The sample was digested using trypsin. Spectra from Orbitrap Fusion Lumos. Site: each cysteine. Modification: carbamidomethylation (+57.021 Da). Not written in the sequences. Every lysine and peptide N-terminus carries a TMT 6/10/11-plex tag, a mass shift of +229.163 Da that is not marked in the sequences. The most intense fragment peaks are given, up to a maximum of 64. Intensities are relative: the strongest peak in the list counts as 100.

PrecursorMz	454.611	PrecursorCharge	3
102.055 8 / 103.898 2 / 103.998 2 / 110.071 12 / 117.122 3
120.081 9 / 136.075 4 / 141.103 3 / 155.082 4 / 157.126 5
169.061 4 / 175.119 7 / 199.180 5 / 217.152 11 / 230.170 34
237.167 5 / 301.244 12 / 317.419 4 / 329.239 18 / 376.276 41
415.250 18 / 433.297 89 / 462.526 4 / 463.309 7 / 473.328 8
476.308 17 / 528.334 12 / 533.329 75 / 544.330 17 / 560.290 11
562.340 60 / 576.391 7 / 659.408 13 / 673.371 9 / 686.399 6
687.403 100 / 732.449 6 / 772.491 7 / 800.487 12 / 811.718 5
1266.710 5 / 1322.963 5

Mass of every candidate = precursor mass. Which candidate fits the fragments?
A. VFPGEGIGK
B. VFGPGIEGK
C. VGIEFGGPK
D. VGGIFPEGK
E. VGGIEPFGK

Option: B; peptide: VFGPGIEGK. Ion types: b and y; matched: 6 for A, 11 for B, 4 for C, 6 for D and 4 for E.

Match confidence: almost certain
Assignments: 102.06: imm E; 120.08: imm F; 155.08: internal GP; 217.15: y2++; 230.17: cleaved tag; 301.24: a1+; 329.24: b1+; 376.28: y1+; 415.25: y6++; 433.30: y2+; 476.31: b2+; 533.33: b3+; 544.33: y3-H2O+; 562.34: y3+; 659.41: a5+; 687.40: b5+; 732.45: y5+; 772.49: a6+; 800.49: b6+